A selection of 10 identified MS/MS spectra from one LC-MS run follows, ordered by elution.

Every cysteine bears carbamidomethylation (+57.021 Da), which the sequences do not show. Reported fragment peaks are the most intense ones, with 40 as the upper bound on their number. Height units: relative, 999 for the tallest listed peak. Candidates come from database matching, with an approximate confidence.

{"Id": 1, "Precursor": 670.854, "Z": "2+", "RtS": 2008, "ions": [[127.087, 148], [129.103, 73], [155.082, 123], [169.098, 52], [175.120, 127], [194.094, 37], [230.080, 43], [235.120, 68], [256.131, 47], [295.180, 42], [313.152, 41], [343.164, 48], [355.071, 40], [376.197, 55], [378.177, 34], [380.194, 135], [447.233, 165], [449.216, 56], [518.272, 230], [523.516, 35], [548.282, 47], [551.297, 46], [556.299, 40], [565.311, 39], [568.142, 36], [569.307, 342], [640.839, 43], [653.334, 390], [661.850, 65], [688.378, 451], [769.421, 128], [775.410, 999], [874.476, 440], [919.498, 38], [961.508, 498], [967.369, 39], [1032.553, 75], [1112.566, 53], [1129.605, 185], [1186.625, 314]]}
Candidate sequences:
- GPGPASVSGLAAGSGR: almost certain
Mods: none | Elemental formula: C55H93N19O20 | Explained intensity: 82%
Fragment annotation:
a2: 127.09
b2: 155.08
int. PA: 169.10
y1: 175.12
b3-H2O: 194.09
int. PAS: 256.13
int. GPAS: 313.15
y4: 376.20
b5: 380.19
y5: 447.23
b6-H2O: 449.22
y6: 518.27
b7-H2O: 548.28
y13-H2O++: 556.30
y13++: 565.31
b8: 653.33
prec-H2O++: 661.85
y8: 688.38
y9: 775.41
y10: 874.48
y11: 961.51
y12: 1032.55
y13-NH3: 1112.57
y13: 1129.61
y14: 1186.63

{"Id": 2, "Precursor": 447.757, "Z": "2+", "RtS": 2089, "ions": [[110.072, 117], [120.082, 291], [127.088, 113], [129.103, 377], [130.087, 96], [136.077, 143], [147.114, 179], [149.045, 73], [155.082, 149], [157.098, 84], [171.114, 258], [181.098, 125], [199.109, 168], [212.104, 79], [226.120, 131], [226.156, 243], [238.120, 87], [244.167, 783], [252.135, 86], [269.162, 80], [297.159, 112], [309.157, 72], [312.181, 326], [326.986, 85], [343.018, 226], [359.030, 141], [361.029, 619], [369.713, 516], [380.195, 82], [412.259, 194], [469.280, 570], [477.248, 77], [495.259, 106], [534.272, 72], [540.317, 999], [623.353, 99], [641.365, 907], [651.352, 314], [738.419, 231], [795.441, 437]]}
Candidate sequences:
- VGPTAGPAPK: almost certain
Mods: none | Elemental formula: C40H67N11O12 | Explained intensity: 76%
Fragment annotation:
int. GP-CO: 127.09
a2: 129.10
y1-NH3: 130.09
y1: 147.11
int. GP: 155.08
b2: 157.10
int. PT-CO: 171.11
int. PT-H2O: 181.10
int. PT: 199.11
int. AGP: 226.12
a3: 226.16
y2: 244.17
int. AGPA: 297.16
y7-H2O++: 312.18
y8++: 369.71
y4: 412.26
y5: 469.28
int. PTAGPA: 495.26
y6: 540.32
y7-H2O: 623.35
y7: 641.37
b8: 651.35
y8: 738.42
y9: 795.44

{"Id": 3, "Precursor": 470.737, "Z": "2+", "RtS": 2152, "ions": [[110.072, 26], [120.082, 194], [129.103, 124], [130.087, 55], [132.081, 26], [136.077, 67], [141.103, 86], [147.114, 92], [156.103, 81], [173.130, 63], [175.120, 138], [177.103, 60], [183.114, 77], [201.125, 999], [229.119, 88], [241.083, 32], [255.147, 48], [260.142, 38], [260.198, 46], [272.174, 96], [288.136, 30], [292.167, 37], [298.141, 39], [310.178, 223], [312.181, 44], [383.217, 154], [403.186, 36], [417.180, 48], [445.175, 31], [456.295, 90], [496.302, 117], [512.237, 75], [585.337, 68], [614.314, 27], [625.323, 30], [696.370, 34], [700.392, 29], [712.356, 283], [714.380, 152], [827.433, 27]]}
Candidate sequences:
- [Acetyl]-WSELAHR: highly likely
Mods: acetylation on the N-terminus | Elemental formula: C42H61N13O12 | Explained intensity: 15%
Fragment annotation:
Imm-H: 110.07
y1: 175.12
a2: 288.14
y2: 312.18
y3: 383.22
a3: 417.18
b3: 445.18
y4: 496.30

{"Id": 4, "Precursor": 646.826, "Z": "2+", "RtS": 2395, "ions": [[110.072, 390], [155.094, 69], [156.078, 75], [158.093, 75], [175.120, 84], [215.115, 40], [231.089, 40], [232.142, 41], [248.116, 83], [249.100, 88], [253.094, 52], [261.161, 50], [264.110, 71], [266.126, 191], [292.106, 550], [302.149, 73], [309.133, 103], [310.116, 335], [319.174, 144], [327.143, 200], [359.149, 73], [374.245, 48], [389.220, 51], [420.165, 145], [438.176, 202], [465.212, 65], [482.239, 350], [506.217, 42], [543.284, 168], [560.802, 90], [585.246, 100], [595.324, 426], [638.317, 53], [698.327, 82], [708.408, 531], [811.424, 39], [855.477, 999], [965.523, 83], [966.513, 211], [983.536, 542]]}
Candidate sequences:
- GDHQFLLYSGR: almost certain
Mods: none | Elemental formula: C58H85N17O17 | Explained intensity: 85%
Fragment annotation:
Imm-H: 110.07
y1-NH3: 158.09
y1: 175.12
y2-NH3: 215.12
y2: 232.14
int. DH: 253.09
int. FL: 261.16
int. HQ: 266.13
b3-H2O: 292.11
y3-NH3: 302.15
b3: 310.12
y3: 319.17
int. FLL: 374.25
int. QFL: 389.22
b4-H2O: 420.17
b4: 438.18
y4-NH3: 465.21
y4: 482.24
y9++: 560.80
b5: 585.25
y5: 595.32
prec-NH3++: 638.32
b6: 698.33
y6: 708.41
y7: 855.48
y8-H2O: 965.52
y8-NH3: 966.51
y8: 983.54

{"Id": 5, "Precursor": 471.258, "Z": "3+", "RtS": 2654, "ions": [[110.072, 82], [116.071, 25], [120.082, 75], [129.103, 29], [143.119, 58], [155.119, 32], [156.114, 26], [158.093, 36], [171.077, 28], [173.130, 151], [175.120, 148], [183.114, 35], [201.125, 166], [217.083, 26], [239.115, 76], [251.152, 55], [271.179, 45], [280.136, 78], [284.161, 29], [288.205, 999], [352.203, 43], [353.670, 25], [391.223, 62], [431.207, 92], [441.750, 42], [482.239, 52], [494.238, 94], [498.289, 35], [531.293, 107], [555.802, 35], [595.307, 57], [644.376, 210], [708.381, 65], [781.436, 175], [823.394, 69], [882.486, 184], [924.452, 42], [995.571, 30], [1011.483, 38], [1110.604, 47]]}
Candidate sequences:
- ISTDLTHLQDLR: almost certain
Mods: none | Elemental formula: C60H102N18O21 | Explained intensity: 79%
Fragment annotation:
Imm-H: 110.07
y1-NH3: 158.09
a2: 173.13
y1: 175.12
b2-H2O: 183.11
b2: 201.13
int. TD: 217.08
int. TH: 239.12
int. HL: 251.15
y2-NH3: 271.18
b3-H2O: 284.16
y2: 288.21
int. LTH: 352.20
y6++: 391.22
y7++: 441.75
int. HLQD: 494.24
y8++: 498.29
y4: 531.29
y9++: 555.80
y5: 644.38
y6: 781.44
y7: 882.49
y8: 995.57
y9: 1110.60

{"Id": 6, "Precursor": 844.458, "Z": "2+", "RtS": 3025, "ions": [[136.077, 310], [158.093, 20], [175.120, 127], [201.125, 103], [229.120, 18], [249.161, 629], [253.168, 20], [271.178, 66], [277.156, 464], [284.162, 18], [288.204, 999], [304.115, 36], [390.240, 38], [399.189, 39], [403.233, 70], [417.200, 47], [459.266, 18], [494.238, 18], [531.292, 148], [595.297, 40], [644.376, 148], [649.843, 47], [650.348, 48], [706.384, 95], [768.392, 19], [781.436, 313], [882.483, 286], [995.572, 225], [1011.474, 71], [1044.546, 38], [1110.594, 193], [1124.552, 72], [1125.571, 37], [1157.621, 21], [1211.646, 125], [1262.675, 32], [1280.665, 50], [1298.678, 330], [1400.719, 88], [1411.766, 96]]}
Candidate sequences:
- LYISTDLTHLQDLR: almost certain
Mods: none | Elemental formula: C75H122N20O24 | Explained intensity: 94%
Fragment annotation:
Imm-Y: 136.08
y1-NH3: 158.09
y1: 175.12
int. IS: 201.13
int. DL: 229.12
a2: 249.16
y2-NH3: 271.18
b2: 277.16
y2: 288.20
int. STD: 304.12
b3: 390.24
y3: 403.23
int. ISTD: 417.20
b4-H2O: 459.27
int. HLQD: 494.24
y4: 531.29
y5: 644.38
y11++: 649.84
y11++ isotope: 650.35
y12++: 706.38
y6: 781.44
y7: 882.48
y8: 995.57
b9: 1044.55
y9: 1110.59
b10: 1157.62
y10: 1211.65
y11-H2O: 1280.67
y11: 1298.68
b12: 1400.72
y12: 1411.77

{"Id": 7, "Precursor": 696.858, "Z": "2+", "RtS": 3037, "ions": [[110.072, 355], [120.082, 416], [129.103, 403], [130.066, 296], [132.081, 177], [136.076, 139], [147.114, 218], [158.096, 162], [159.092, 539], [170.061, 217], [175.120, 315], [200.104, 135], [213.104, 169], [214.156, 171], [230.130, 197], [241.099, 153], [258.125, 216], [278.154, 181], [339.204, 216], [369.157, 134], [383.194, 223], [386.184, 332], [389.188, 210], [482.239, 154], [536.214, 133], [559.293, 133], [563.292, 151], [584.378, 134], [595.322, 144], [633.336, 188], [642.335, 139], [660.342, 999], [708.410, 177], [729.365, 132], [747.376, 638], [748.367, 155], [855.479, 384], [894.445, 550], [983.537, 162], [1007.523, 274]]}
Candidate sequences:
- WAQLFSPGVEMK: almost certain
Mods: none | Elemental formula: C65H97N15O17S | Explained intensity: 62%
Fragment annotation:
Imm-F: 120.08
y1-H2O: 129.10
y1: 147.11
Imm-W: 159.09
int. AQ: 200.10
a2: 230.13
b2: 258.13
y2: 278.15
b3-NH3: 369.16
int. PGVE: 383.19
b3: 386.18
y3-H2O: 389.19
b4-NH3: 482.24
y10-H2O++: 559.29
y5: 563.29
y6-H2O: 642.34
y6: 660.34
y7-H2O: 729.37
y7: 747.38
y8: 894.45
y9: 1007.52

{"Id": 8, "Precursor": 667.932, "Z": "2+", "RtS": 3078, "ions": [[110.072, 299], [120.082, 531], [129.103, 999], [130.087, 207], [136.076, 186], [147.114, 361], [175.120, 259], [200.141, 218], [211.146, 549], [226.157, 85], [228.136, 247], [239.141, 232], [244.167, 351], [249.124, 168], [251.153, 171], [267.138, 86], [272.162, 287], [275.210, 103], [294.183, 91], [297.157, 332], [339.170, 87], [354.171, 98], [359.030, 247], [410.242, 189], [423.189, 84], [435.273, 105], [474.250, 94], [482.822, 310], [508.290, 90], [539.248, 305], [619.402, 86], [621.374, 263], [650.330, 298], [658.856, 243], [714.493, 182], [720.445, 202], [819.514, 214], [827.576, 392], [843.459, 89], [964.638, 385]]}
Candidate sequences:
- TGLVHLVVVAAKK: almost certain
Mods: none | Elemental formula: C62H111N17O15 | Explained intensity: 48%
Fragment annotation:
Imm-H: 110.07
y1-H2O: 129.10
y1-NH3: 130.09
y1: 147.11
a3: 244.17
b3: 272.16
y2: 275.21
y9++: 482.82
b5: 508.29
b6: 621.37
y7: 714.49
b7: 720.45
b8: 819.51
y8: 827.58
y9: 964.64

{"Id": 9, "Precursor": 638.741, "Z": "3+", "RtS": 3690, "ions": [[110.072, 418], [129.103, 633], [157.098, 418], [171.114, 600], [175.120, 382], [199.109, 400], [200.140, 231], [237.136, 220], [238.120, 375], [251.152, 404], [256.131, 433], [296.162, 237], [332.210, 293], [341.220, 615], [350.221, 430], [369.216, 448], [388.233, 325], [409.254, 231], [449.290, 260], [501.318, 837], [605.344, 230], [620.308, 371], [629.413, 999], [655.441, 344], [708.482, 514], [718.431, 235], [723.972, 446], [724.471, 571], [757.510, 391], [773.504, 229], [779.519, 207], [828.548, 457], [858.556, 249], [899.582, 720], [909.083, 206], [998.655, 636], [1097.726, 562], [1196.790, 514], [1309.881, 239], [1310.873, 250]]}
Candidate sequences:
- PTGLVHLVVVAAKKLVNR: almost certain
Mods: none | Elemental formula: C88H156N26O21 | Explained intensity: 84%
Fragment annotation:
Imm-H: 110.07
a2: 171.11
y1: 175.12
b2: 199.11
int. AK: 200.14
int. VH: 237.14
b3-H2O: 238.12
int. HL: 251.15
b3: 256.13
a4: 341.22
int. LVH: 350.22
b4: 369.22
y3: 388.23
b8++: 409.25
int. VHLV: 449.29
y4: 501.32
b6: 605.34
y5: 629.41
y12++: 655.44
b7: 718.43
y13++: 723.97
y13++ isotope: 724.47
y6: 757.51
y14++: 773.50
y7: 828.55
y16++: 858.56
y8: 899.58
y17++: 909.08
y9: 998.66
y10: 1097.73
y11: 1196.79
y12: 1309.88
y12 isotope: 1310.87

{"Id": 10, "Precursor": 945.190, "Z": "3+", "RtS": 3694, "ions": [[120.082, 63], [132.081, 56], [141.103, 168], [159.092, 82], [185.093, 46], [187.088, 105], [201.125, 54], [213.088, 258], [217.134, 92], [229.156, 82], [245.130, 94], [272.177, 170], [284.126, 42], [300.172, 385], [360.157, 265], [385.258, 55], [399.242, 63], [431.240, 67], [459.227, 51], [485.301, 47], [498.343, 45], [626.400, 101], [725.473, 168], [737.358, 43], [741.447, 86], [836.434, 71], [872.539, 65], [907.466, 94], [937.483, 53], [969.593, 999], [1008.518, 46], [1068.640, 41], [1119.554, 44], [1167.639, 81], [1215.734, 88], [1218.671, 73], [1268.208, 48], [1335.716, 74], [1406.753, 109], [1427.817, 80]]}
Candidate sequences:
- LWVTPGEREPAVAPDFVPFVQLRPL: almost certain
Mods: none | Elemental formula: C135H205N33O34 | Explained intensity: 81%
Fragment annotation:
Imm-F: 120.08
Imm-W: 159.09
int. PD-CO: 185.09
int. VT: 201.13
int. PD: 213.09
int. PF-CO: 217.13
y2: 229.16
int. PF: 245.13
a2: 272.18
int. PGE: 284.13
b2: 300.17
int. PDF: 360.16
y3: 385.26
b3: 399.24
int. PDFV: 459.23
y8++: 485.30
y4: 498.34
y5: 626.40
y6: 725.47
int. PFVQLR: 741.45
y7: 872.54
y8: 969.59
y21++: 1167.64
y10: 1215.73
b12: 1335.72
b13: 1406.75
y12: 1427.82

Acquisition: The origin of the sample is Homo sapiens. MS/MS fragmentation: HCD.